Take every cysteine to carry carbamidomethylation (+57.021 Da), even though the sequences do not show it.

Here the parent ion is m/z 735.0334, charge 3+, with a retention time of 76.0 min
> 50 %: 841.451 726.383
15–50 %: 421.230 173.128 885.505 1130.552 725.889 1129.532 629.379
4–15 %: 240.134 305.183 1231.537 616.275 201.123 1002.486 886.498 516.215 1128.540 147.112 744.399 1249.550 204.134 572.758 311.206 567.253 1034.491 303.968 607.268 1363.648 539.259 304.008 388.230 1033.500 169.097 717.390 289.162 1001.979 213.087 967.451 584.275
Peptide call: SLTM[+15.9949]SGHVGFESLPDQLVNR, strong, 90%
Modified residues: oxidation on M4; Molecular formula: C94H151N27O32S; Theoretical neutral mass: 2202.0739 Da; Mass error: +2.0 ppm; Source protein: Septin-10 (SEPTIN10, Q2KJB1)
Fragment ions:
173.128 a2
201.123 b2
213.087 int PD
289.162 y2
388.230 y3
421.230 y7++
572.758 b11-H2O++
616.275 b12-H2O++
629.379 y5
726.383 y6-H2O
744.399 y6
841.451 y7
1001.979 y18++
1002.486 y18++ 13C
1231.537 b12-H2O
1249.550 b12

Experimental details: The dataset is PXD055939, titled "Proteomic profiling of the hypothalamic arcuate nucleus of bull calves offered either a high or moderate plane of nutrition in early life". Species: Bos taurus. The sample: material: hypothalamic arcuate nucleus. Proteolytic enzyme: trypsin. Run on Q Exactive HF, fragmented with HCD.